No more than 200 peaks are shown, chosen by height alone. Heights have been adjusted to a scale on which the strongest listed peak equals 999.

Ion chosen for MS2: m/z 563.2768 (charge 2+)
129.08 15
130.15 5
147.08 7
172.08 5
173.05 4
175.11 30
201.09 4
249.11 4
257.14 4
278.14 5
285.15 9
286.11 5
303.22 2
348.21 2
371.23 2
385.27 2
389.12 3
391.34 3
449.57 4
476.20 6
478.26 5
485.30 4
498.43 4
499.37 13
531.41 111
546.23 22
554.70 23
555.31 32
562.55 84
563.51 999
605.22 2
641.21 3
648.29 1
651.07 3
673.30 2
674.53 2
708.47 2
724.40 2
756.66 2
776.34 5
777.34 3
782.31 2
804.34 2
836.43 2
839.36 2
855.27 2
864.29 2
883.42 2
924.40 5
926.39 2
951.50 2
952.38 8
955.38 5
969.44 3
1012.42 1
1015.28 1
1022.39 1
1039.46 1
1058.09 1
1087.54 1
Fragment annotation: 129.08: b2 | 175.11: y1 | 257.14: a3 | 285.15: b3 | 499.37: y8^2+ | 776.34: a8
Hits:
1. AGREAGVYM[Oxidation]R	strong, 95%
Elemental formula: C46H76N16O15S
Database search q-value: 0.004
Precursor neutral mass: 1124.539 Da
Stretches of unproven order: A1-G2, E4-M9

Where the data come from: Enzyme: trypsin. Precursors were fragmented using HCD; instrument: Orbitrap Fusion. Fragments were measured at unit resolution, so match them within 0.5 m/z.